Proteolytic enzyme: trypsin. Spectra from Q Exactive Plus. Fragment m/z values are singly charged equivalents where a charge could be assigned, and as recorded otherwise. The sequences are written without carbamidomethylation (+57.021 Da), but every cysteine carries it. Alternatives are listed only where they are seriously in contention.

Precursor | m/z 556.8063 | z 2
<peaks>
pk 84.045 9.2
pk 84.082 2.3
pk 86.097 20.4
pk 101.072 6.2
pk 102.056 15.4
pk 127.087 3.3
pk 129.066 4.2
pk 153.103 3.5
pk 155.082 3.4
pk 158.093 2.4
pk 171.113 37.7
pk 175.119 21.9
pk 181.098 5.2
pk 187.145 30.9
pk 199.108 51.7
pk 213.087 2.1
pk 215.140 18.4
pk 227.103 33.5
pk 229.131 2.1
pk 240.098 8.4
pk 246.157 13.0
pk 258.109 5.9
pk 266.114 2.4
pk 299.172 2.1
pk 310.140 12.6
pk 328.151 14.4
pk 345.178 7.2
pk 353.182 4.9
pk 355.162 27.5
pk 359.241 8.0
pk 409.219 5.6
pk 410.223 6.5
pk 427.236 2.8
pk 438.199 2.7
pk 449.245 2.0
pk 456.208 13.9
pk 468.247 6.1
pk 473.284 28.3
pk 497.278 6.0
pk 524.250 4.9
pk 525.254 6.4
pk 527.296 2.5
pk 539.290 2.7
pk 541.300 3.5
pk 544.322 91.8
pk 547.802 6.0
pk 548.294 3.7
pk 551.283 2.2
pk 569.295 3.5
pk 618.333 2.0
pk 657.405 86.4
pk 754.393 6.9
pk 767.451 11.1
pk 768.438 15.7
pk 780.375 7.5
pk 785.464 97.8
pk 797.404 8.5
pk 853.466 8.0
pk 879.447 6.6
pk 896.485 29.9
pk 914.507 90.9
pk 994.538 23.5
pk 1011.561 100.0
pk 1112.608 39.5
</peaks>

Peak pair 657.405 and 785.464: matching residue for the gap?
With a residue mass of 128.059, glutamine (Q) matches the gap of 128.059.

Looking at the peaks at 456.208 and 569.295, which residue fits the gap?
Gap 113.087: leucine or isoleucine (L/I), residue mass 113.084.

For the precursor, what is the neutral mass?
The expression (m/z − 1.00728) × 2 evaluates to 1111.598 Da.

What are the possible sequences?
TPEQLANIAR [confident]

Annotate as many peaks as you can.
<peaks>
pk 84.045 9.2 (E-H2O immonium)
pk 84.082 2.3 (n/a)
pk 86.097 20.4 (L/I immonium)
pk 101.072 6.2 (Q immonium)
pk 102.056 15.4 (E immonium)
pk 127.087 3.3 (n/a)
pk 129.066 4.2 (n/a)
pk 153.103 3.5 (n/a)
pk 155.082 3.4 (n/a)
pk 158.093 2.4 (y1-NH3)
pk 171.113 37.7 (a2)
pk 175.119 21.9 (y1)
pk 181.098 5.2 (b2-H2O)
pk 187.145 30.9 (n/a)
pk 199.108 51.7 (b2)
pk 213.087 2.1 (n/a)
pk 215.140 18.4 (n/a)
pk 227.103 33.5 (int PE)
pk 229.131 2.1 (y2-NH3)
pk 240.098 8.4 (int EQ-H2O)
pk 246.157 13.0 (y2)
pk 258.109 5.9 (int EQ)
pk 266.114 2.4 (n/a)
pk 299.172 2.1 (int LAN)
pk 310.140 12.6 (b3-H2O)
pk 328.151 14.4 (b3)
pk 345.178 7.2 (n/a)
pk 353.182 4.9 (n/a)
pk 355.162 27.5 (int PEQ)
pk 359.241 8.0 (y3)
pk 409.219 5.6 (n/a)
pk 410.223 6.5 (n/a)
pk 427.236 2.8 (n/a)
pk 438.199 2.7 (b4-H2O)
pk 449.245 2.0 (y8-NH3^2+)
pk 456.208 13.9 (b4)
pk 468.247 6.1 (int PEQL)
pk 473.284 28.3 (y4)
pk 497.278 6.0 (y9-H2O^2+)
pk 524.250 4.9 (n/a)
pk 525.254 6.4 (n/a)
pk 527.296 2.5 (y5-NH3)
pk 539.290 2.7 (n/a)
pk 541.300 3.5 (a5)
pk 544.322 91.8 (y5)
pk 547.802 6.0 (precursor-H2O^2+)
pk 548.294 3.7 (precursor-NH3^2+)
pk 551.283 2.2 (b5-H2O)
pk 569.295 3.5 (b5)
pk 618.333 2.0 (n/a)
pk 657.405 86.4 (y6)
pk 754.393 6.9 (n/a)
pk 767.451 11.1 (n/a)
pk 768.438 15.7 (y7-NH3)
pk 780.375 7.5 (n/a)
pk 785.464 97.8 (y7)
pk 797.404 8.5 (n/a)
pk 853.466 8.0 (n/a)
pk 879.447 6.6 (n/a)
pk 896.485 29.9 (n/a)
pk 914.507 90.9 (y8)
pk 994.538 23.5 (y9-NH3)
pk 1011.561 100.0 (y9)
pk 1112.608 39.5 (precursor)
</peaks>